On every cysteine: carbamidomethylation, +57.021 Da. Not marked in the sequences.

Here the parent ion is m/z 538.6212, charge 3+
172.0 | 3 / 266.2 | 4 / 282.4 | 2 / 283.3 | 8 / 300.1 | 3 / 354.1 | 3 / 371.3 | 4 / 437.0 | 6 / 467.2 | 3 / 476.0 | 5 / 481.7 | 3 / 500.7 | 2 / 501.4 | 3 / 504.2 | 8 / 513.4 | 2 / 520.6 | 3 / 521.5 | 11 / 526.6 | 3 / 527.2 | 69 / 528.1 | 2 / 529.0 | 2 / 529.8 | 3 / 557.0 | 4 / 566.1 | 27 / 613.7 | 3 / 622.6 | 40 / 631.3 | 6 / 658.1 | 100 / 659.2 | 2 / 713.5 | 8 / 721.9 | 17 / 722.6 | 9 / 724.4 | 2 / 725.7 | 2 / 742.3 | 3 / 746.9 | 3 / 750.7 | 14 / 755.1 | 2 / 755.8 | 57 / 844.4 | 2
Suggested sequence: NGQAIEELKNEIQK (prob. 99%)
Elemental formula: C68H116N20O25
Monoisotopic mass: 1612.8420 Da
Precursor error: -0.2 ppm
Backbone bonds with an ion: 8 of 13
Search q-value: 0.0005
Protein match: Small ribosomal subunit protein uS3 (rpsC, A0A136WCR6)
Measured neutral mass: 1612.842 Da
Peak identities: 172.0 b2, 300.1 b3, 354.1 b4-NH3, 467.2 b5-NH3, 501.4 y8^2, 566.1 y9^2, 622.6 y10^2, 631.3 y5, 658.1 y11^2, 721.9 y12^2, 742.3 b7, 750.7 y13^2

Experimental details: Species listed for the study: Acetobacterium wieringae and Anaerotignum neopropionicum DSM 3847. Conditions of this sample: strain: Acetobacterium wieringae strain JM + Anaerotignum neopropionicum DSM 3847; material: cell pellet; treatment: carbon monoxide with 20 mM acetate; medium: basal medium with 1 mM formate, 0.1 g/L yeast extract, 20 mM acetate, CO/N2/CO2 (50:30:20) headspace; time: day 15; extract: SDS lysate, in-gel trypsin digest; fraction: gel slice 3. Proteins were digested with trypsin. Data were collected with CID fragmentation on LTQ Orbitrap. The fragment scans are low resolution (about ±0.5 m/z).